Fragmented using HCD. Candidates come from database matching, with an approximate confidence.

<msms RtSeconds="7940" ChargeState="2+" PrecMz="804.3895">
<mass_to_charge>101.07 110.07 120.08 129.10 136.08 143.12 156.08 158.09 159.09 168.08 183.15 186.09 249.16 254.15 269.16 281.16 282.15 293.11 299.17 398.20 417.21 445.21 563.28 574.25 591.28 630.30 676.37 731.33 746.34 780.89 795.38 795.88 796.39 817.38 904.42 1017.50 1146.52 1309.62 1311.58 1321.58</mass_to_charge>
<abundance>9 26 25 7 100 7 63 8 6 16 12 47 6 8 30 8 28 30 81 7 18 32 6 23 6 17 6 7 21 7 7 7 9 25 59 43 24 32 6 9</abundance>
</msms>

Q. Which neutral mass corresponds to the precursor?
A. Computed: 1606.764 Da. Method: (m/z − 1.00728) × 2.

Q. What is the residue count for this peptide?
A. The peptide has 14 residues.

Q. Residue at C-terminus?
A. H, that is, histidine.

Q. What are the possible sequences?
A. QGLYELSASNFELH
Posterior probability: 0.99

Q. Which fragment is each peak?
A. y1 +H 156.08 | y2 +L 269.16 | y3 +E 398.20 | y6 +SNF 746.34 | y7 +A 817.38 | y8 +S 904.42 | y9 +L 1017.50 | y11 +YE 1309.62 | b2 +QG 186.09 | b3 +L 299.17 | b5 +YE 591.28 | b2-H2O 168.08 | b3-H2O 281.16 | b3-NH3 282.15 | b4-NH3 445.21 | b5-NH3 574.25 | a1 101.07 | a2 158.09 | precursor-H2O++ 795.38 | precursor-NH3++ 795.88 | internal-YE 293.11 | imm(H) 110.07 | imm(F) 120.08 | imm(Y) 136.08 | precursor-NH3++ iso1 796.39

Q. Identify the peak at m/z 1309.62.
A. The annotation at m/z 1309.62 is y11, which stands for the last 11 residues (YELSASNFELH), charge 1+.

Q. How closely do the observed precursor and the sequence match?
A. The theoretical m/z is 804.3886, which gives an error of +1.1 ppm.

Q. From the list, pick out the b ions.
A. b2, b3 and b5.